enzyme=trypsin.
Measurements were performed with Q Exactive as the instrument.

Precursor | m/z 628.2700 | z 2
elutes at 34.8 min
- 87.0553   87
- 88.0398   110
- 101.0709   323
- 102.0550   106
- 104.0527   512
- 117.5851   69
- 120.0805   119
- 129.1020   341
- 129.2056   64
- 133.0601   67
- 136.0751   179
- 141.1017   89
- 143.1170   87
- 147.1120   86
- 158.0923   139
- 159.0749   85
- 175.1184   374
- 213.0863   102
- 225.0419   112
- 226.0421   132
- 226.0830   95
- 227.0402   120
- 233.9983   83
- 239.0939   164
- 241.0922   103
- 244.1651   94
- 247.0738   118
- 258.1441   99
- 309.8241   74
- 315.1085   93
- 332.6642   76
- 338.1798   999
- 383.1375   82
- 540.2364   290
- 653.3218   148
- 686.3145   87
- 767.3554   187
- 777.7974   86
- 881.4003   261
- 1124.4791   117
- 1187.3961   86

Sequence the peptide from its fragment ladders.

Precursor: m/z 628.2700; charge: 2+; neutral mass: 1254.525 Da.

y ladder as read from the C-terminus, with water plus a proton (19.018) as the base:
y1 175.1184: +156.1006 = R
y2 338.1798: +163.0614 = Y
y4 540.2364: +202.0566 = a gap consistent with D + S
y5 653.3218: +113.0854 = L/I
y6 767.3554: +114.0336 = N
y7 881.4003: +114.0449 = N
y9 1124.4791: +243.0788 = a gap consistent with D + Q, or E + N
End of the y ladder to MH+: 131.05 = M

From these steps alone: M{243.0788}NNL{202.0566}YR. L is written for L/I.

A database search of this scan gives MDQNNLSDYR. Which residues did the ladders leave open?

243.0788: DQ, 243.086 by calculation
202.0566: SD, 202.059 by calculation
The whole peptide comes to 1254.530 Da, against 1254.525 measured.

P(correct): 0.99
Assignments: immonium N at 87.06 | immonium D at 88.04 | immonium Q at 101.07 | immonium M at 104.05 | immonium Y at 136.08 | y1-NH3 at 158.09 | y1 at 175.12 | b2 at 247.07 | y2 at 338.18 | y4 at 540.24 | y5 at 653.32 | y6 at 767.36 | y7 at 881.40 | y9 at 1124.48